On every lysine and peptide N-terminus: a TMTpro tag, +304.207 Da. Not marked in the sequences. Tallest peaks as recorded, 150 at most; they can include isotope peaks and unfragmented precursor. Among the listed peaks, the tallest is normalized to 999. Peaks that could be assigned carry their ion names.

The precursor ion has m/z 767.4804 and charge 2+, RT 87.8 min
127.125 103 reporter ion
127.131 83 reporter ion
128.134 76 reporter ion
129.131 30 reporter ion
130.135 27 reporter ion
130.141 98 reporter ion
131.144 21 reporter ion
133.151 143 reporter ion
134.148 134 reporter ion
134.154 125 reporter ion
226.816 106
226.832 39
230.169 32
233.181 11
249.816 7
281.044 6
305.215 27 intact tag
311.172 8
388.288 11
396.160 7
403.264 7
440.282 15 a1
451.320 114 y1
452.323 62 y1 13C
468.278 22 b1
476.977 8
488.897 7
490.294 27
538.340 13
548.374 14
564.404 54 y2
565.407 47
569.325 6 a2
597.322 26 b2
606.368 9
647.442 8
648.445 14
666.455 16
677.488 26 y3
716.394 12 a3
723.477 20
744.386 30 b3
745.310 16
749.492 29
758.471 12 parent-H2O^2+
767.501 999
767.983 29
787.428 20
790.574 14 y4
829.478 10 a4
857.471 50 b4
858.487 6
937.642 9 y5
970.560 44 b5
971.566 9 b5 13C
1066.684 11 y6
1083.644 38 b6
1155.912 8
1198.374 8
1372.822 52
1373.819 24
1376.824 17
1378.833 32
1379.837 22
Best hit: YEFLLLK (prob. 99%)
Modified residues: only the fixed ones
Calculated monoisotopic mass: 1532.9463 Da
Mass error: -0.1 ppm
Intensity explained: 46%
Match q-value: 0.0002
Stretches of unproven order: none

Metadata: Peptides were produced with trypsin as the protease. These spectra were measured on Orbitrap Fusion Lumos.